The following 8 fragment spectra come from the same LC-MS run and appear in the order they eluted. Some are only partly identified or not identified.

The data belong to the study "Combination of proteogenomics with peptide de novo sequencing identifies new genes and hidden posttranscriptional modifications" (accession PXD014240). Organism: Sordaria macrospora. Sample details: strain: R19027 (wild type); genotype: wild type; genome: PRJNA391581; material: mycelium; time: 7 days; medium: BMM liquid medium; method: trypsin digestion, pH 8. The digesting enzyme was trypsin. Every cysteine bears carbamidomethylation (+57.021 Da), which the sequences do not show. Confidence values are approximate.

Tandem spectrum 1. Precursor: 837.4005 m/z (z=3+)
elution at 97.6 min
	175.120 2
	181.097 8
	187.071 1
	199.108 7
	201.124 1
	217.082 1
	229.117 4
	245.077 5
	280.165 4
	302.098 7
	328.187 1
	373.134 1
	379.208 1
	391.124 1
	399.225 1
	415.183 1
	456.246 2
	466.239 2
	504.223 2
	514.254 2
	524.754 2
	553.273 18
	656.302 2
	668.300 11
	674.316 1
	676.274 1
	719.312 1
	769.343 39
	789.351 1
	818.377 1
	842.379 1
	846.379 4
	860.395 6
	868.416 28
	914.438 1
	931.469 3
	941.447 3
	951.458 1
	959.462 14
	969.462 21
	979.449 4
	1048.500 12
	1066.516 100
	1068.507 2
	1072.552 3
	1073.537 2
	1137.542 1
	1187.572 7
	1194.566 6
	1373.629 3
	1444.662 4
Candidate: IGLGDW[Dioxidation]WVLDEGAPTVTDSSGFR
Reliability: 0.90
Molecular formula: C112H164N28O38; Theoretical neutral mass: 2509.1761 Da; Explained intensity: 94%; Organism: Sordaria macrospora
Assignments: 175.120 y1; 181.097 int(PT-H2O); 187.071 int(EG); 199.108 int(PT); 201.124 int(TV); 217.082 int(TD); 229.117 int(LD); 245.077 int(DE); 302.098 int(DEG); 328.187 int(VLD); 373.134 int(DEGA); 379.208 y3; 391.124 int(GDW[Dioxidation]); 399.225 int(PTVT); 415.183 int(LDEG); 456.246 b5; 466.239 y4; 504.223 int(W[Dioxidation]WV); 514.254 int(PTVTD); 524.754 y10-H2O^2; 553.273 y5; 656.302 b6-H2O; 668.300 y6; 674.316 b6; 769.343 y7; 842.379 b7-H2O; 860.395 b7; 868.416 y8; 931.469 a8; 941.447 b8-H2O; 951.458 y9-H2O; 959.462 b8; 969.462 y9; 1048.500 y10-H2O; 1066.516 y10; 1072.552 b9; 1137.542 y11; 1187.572 b10; 1194.566 y12; 1373.629 b12; 1444.662 b13

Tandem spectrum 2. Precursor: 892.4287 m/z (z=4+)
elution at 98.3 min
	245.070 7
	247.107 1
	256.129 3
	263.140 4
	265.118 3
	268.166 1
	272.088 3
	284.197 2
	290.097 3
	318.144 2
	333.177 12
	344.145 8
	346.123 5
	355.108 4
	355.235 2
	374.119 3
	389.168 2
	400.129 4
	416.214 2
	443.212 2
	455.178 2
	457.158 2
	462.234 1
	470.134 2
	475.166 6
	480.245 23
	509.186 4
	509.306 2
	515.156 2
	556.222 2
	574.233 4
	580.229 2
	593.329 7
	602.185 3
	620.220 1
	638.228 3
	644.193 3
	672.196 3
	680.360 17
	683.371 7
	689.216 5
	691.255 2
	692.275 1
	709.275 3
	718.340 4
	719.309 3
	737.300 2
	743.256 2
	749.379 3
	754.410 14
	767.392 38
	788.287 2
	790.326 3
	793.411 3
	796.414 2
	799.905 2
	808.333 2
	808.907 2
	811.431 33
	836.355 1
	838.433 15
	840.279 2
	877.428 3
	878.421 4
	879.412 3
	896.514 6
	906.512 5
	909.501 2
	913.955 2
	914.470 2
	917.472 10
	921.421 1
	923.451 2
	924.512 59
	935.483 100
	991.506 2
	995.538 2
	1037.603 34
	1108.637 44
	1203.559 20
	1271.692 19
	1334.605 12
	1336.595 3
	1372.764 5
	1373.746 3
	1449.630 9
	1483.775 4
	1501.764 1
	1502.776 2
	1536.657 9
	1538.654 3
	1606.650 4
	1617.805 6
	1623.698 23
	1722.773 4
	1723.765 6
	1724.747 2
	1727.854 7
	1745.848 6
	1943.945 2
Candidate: KASEGPLAGILAYTEDEVVSSDMN[Ammonia-loss]GNPASSIFDAK
Reliability: 0.35
Alternative assignments: KASEGPLAGILAYTEDEVVSSDMNGN[Ammonia-loss]PASSIFDAK [0.35]
Too few site-determining ions to place the modification firmly.
Assignments (best match): 247.107 int(YT-H2O); 256.129 int(PAS); 265.118 int(YT); 268.166 int(GPL); 272.088 int(SSD-H2O); 284.197 int(GIL); 290.097 int(SSD); 333.177 y3; 344.145 int(DEV); 346.123 int(TED); 355.235 int(LAGI); 374.119 int(EDE); 389.168 int(VSSD); 400.129 int(MN[Ammonia-loss]GN); 416.214 b4; 443.212 int(DEVV); 462.234 y4-H2O; 475.166 int(TEDE); 480.245 y4; 509.186 int(YTED); 593.329 y5; 680.360 y6; 683.371 b7; 749.379 y7-H2O; 754.410 b8; 767.392 y7; 793.411 b9-H2O; 799.905 b16-H2O^2; 808.907 b16^2; 811.431 b9; 838.433 y8; 896.514 a10; 906.512 b10-H2O; 913.955 b18-H2O^2; 917.472 y9-H2O; 924.512 b10; 935.483 y9; 1037.603 b11; 1108.637 b12; 1203.559 y12; 1271.692 b13; 1334.605 y13; 1449.630 y14; 1483.775 b15-H2O; 1536.657 y15; 1623.698 y16; 1722.773 y17; 1723.765 y17+i; 1727.854 b17-H2O; 1745.848 b17

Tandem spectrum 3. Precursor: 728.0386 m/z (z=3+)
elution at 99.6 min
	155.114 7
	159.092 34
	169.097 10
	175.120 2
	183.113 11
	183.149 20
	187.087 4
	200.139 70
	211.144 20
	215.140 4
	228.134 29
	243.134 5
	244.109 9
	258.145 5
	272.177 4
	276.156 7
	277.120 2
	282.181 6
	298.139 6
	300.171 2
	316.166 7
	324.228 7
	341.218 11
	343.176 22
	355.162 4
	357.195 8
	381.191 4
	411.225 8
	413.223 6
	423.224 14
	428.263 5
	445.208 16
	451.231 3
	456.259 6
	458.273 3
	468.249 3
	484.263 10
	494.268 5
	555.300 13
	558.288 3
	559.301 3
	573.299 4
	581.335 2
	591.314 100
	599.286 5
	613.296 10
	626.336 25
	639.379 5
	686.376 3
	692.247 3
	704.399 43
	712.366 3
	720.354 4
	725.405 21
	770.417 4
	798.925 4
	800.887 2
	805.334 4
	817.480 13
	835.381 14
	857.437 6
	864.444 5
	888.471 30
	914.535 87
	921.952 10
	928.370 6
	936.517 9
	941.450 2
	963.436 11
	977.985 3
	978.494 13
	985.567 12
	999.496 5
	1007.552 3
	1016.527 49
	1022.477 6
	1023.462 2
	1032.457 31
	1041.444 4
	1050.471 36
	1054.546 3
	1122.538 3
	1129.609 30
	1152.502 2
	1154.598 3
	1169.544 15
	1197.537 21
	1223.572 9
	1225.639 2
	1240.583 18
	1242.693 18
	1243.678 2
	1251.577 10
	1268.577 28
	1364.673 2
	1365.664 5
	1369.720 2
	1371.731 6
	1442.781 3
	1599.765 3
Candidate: NLIELDDQSFAPILPAFEK + a sodium ion in place of a proton (+21.982 Da) (site open)
Reliability: 0.90
Organism: Sordaria macrospora
Assignments: 169.097 int(AP); 183.149 int(PI-CO); 200.139 a2; 211.144 int(PI); 215.140 int(IE-CO); 228.134 b2; 243.134 int(IE); 258.145 y2-H2O; 276.156 y2; 277.120 int(FE); 282.181 int(API); 316.166 int(FAP); 324.228 int(PIL); 341.218 b3; 423.224 y3; 445.208 int(PAFE); 573.299 y5-H2O; 591.314 y5; 704.399 y6; 817.480 y7; 835.381 b7; 914.535 y8; 963.436 b8; 977.985 y17^2; 985.567 y9; 1022.477 a9; 1032.457 b9-H2O; 1050.471 b9; 1169.544 a10; 1197.537 b10; 1240.583 a11; 1268.577 b11; 1599.765 y14

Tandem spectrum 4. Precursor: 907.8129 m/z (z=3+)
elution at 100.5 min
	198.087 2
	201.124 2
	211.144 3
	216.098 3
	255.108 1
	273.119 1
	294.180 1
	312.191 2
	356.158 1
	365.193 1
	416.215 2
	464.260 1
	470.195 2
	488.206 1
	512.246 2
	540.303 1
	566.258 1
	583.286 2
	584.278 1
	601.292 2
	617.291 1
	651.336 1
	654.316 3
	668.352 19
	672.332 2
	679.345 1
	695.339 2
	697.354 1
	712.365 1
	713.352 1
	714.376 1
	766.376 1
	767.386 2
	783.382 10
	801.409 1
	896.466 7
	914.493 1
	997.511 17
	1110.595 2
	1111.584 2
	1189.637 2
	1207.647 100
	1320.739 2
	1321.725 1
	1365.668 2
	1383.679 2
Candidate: SLNTNSIALNTGNTIPITLDGFVW[Trp->Kynurenin]R
Reliability: 0.90
Molecular formula: C120H193N33O39; Theoretical neutral mass: 2720.4133 Da; Explained intensity: 87%; Organism: Sordaria macrospora
Assignments: 198.087 int(NT-H2O); 201.124 b2; 211.144 int(IP); 216.098 int(NT); 255.108 int(NTG-H2O); 273.119 int(NTG); 294.180 int(TIP-H2O); 312.191 int(TIP); 365.193 y2; 416.215 b4; 464.260 y3; 512.246 b5-H2O; 540.303 int(PITLD); 617.291 b6; 668.352 y5; 712.365 b7-H2O; 713.352 b7-NH3; 783.382 y6; 801.409 b8; 896.466 y7; 914.493 b9; 997.511 y8; 1110.595 y9; 1111.584 b11-H2O; 1189.637 y10-H2O; 1207.647 y10; 1320.739 y11; 1383.679 b14-H2O

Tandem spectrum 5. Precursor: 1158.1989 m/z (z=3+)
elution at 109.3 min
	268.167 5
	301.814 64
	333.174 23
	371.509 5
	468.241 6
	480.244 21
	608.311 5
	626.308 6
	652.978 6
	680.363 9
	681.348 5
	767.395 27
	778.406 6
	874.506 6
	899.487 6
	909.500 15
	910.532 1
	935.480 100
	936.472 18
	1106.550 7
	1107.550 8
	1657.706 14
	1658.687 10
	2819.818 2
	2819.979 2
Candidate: ASEGPLAGILAYTEDEVVSSDM[Oxidation]N[Deamidated]GNPASSIFDAK
Reliability: 0.85
Molecular formula: C148H230N36O58S; Theoretical neutral mass: 3471.5875 Da; Explained intensity: 67%; Organism: Sordaria macrospora
Assignments: 268.167 int(GPL); 333.174 y3; 468.241 y9^2; 480.244 y4; 608.311 b7-H2O; 626.308 b7; 680.363 y6; 767.395 y7; 778.406 b9-H2O; 909.500 b10; 935.480 y9; 1106.550 y11; 1107.550 y11+i; 1657.706 y16

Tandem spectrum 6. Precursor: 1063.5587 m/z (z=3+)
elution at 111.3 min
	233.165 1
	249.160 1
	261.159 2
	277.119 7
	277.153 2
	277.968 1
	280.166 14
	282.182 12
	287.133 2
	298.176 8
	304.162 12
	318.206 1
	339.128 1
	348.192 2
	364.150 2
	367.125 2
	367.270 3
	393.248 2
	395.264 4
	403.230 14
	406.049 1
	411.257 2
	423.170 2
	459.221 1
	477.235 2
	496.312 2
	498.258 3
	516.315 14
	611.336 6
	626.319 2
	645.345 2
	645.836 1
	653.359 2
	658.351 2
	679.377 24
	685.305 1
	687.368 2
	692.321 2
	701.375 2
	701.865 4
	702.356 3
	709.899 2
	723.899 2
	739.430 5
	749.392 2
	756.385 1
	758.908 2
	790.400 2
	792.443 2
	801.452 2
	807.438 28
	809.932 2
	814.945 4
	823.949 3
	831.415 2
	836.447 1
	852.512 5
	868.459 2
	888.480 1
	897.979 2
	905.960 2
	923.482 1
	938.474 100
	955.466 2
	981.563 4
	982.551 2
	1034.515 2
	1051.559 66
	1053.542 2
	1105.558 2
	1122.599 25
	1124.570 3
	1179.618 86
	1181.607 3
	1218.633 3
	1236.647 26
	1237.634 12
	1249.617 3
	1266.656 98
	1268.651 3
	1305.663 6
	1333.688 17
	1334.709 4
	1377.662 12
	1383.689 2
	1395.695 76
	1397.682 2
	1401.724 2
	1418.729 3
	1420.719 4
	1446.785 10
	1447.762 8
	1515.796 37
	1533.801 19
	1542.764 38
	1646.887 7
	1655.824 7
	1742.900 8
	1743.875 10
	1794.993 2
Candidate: IPALTDKLED[Dehydrated]GTPISLFESGAIMQYLVER
Reliability: 0.75
Alternative assignments: IPALTDKLEDGT[Dehydrated]PISLFESGAIMQYLVER [0.15]
Too few site-determining ions to place the modification firmly.
Organism: Sordaria macrospora
Assignments (best match): 233.165 int(LF-CO); 249.160 int(YL-CO); 261.159 int(LF); 277.119 int(FE); 277.153 int(YL); 280.166 int(PIS-H2O); 282.182 b3; 287.133 y2-NH3; 298.176 int(PIS); 304.162 y2; 348.192 int(SLF); 364.150 int(FES); 367.270 a4; 395.264 b4; 403.230 y3; 411.257 int(PISL); 423.170 int(MQY); 477.235 int(SLFE); 496.312 b5; 498.258 int(PALTD); 516.315 y4; 611.336 b6; 658.351 b13-H2O^2; 679.377 y5; 687.368 int(PISLFE); 723.899 b14^2; 739.430 b7; 758.908 b15-NH3^2; 790.400 y6-NH3; 807.438 y6; 814.945 b16-H2O^2; 823.949 b16^2; 852.512 b8; 888.480 b17-H2O^2; 938.474 y7; 981.563 b9; 1034.515 y8-NH3; 1051.559 y8; 1105.558 y9-NH3; 1122.599 y9; 1179.618 y10; 1218.633 b12-H2O; 1236.647 b12; 1249.617 y11-NH3; 1266.656 y11; 1333.688 b13; 1377.662 y12-H2O; 1395.695 y12; 1397.682 y25^2; 1446.785 b14; 1515.796 b15-H2O; 1533.801 b15; 1542.764 y13; 1646.887 b16; 1655.824 y14; 1742.900 y15

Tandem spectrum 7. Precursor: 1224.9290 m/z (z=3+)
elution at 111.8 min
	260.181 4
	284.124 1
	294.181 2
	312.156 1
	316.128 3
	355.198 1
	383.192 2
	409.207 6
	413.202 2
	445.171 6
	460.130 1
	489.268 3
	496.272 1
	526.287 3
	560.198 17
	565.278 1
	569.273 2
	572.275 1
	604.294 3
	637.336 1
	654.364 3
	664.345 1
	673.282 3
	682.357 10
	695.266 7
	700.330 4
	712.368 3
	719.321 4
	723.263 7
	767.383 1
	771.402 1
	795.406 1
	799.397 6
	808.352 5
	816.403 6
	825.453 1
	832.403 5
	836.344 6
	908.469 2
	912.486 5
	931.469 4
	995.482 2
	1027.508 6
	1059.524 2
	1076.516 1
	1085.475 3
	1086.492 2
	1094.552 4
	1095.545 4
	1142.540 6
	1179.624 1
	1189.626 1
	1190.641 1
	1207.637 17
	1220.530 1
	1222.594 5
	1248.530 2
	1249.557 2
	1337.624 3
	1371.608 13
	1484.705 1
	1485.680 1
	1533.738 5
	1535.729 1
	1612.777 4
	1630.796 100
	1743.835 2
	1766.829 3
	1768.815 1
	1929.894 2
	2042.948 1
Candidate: WIGPEVPSEVLPW[Dioxidation]EDYIPPVDYQVIDDNDIK
Reliability: 0.85
Molecular formula: C170H246N36O55; Theoretical neutral mass: 3671.7559 Da; Explained intensity: 72%; Organism: Sordaria macrospora
Assignments: 284.124 int(GPE); 294.181 int(PPV); 312.156 int(PVD); 316.128 int(PW[Dioxidation]); 383.192 int(GPEV); 409.207 int(PPVD); 413.202 int(EVPS); 445.171 int(PW[Dioxidation]E); 460.130 int(DDND); 489.268 y4; 526.287 int(PSEVL); 560.198 int(PW[Dioxidation]ED); 565.278 b5-H2O; 572.275 int(PPVDY); 604.294 y5; 654.364 a6; 664.345 b6-H2O; 682.357 b6; 700.330 int(PPVDYQ); 719.321 y6; 723.263 int(PW[Dioxidation]EDY); 767.383 y13^2; 832.403 y7; 836.344 int(PW[Dioxidation]EDYI); 931.469 y8; 995.482 b9; 1059.524 y9; 1094.552 b10; 1189.626 b11-H2O; 1207.637 b11; 1222.594 y10; 1337.624 y11; 1533.738 y13; 1612.777 y14-H2O; 1630.796 y14; 1743.835 y30^2; 1766.829 b15; 1929.894 b16

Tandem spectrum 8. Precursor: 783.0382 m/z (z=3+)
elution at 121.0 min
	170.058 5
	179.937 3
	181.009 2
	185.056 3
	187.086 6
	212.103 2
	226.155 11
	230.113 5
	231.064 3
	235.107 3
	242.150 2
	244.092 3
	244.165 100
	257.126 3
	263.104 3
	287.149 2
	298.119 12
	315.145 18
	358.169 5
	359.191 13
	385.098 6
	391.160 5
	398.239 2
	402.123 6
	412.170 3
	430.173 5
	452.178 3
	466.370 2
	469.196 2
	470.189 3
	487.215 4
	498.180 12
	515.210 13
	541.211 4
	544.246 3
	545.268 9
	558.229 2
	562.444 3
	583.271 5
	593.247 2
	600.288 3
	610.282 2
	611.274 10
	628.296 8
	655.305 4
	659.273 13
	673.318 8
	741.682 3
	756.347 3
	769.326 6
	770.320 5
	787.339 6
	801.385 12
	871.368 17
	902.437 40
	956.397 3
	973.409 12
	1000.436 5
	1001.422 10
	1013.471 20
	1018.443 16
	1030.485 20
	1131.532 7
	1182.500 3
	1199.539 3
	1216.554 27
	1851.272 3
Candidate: N[Deamidated]DGNLLQDFIWQTQQWDPK
Reliability: 0.85
Alternative assignments: NDGN[Deamidated]LLQDFIWQTQQWDPK [0.10]
Too few site-determining ions to place the modification firmly.
Molecular formula: C106H151N27O34; Theoretical neutral mass: 2346.0917 Da; Explained intensity: 80%; Organism: Sordaria macrospora
Assignments (best match): 212.103 int(QT-H2O); 226.155 y2-H2O; 230.113 int(QT); 231.064 b2; 235.107 int(DF-CO); 242.150 int(LQ); 244.092 int(QD); 244.165 y2; 257.126 int(QQ); 263.104 int(DF); 287.149 int(WQ-CO); 315.145 int(WQ); 358.169 int(QTQ); 359.191 y3; 385.098 b4-NH3; 391.160 int(QDF); 398.239 int(GNLL); 402.123 b4; 430.173 int(QWD); 487.215 a5; 498.180 b5-NH3; 515.210 b5; 544.246 int(WQTQ); 545.268 y4; 558.229 int(QQWD); 600.288 y9-NH3^2; 610.282 b6-H2O; 611.274 b6-NH3; 628.296 b6; 673.318 y5; 756.347 b7; 801.385 y6; 871.368 b8; 902.437 y7; 1000.436 b9-H2O; 1001.422 b9-NH3; 1013.471 y8-NH3; 1018.443 b9; 1030.485 y8; 1131.532 b10; 1199.539 y9-NH3; 1216.554 y9